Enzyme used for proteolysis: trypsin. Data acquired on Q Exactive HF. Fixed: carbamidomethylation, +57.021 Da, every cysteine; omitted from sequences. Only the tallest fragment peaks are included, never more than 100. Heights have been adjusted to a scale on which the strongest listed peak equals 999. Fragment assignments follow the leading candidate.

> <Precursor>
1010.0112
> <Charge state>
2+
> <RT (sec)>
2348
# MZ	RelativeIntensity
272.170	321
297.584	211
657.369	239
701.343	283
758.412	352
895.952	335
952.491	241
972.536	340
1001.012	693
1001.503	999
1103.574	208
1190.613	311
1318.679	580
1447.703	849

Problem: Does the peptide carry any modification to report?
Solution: None.

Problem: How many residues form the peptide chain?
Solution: The peptide has 20 residues.

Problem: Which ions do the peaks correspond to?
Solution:
* 272.17 = y2
* 657.37 = y7
* 701.34 = b7
* 758.41 = y8
* 895.95 = y18^2
* 952.49 = y19^2
* 972.54 = y10
* 1001.01 = p-H2O^2
* 1001.50 = p-NH3^2
* 1103.57 = y11
* 1190.61 = y12
* 1318.68 = y13
* 1447.70 = y14

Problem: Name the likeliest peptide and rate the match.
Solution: DLGTGKEQSMTITGGSALPR
ID confidence: 99%

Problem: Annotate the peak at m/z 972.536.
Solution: At m/z 972.536: y10, corresponding to the last 10 residues (TITGGSALPR), charge 1+.

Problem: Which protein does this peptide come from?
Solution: Chaperone protein DnaK (dnaK, Q0RBC4), residues 463 to 482.

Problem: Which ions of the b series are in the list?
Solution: b7.

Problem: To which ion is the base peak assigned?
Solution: m/z 1001.503 corresponds to p-NH3^2, i.e. the whole peptide after loss of ammonia.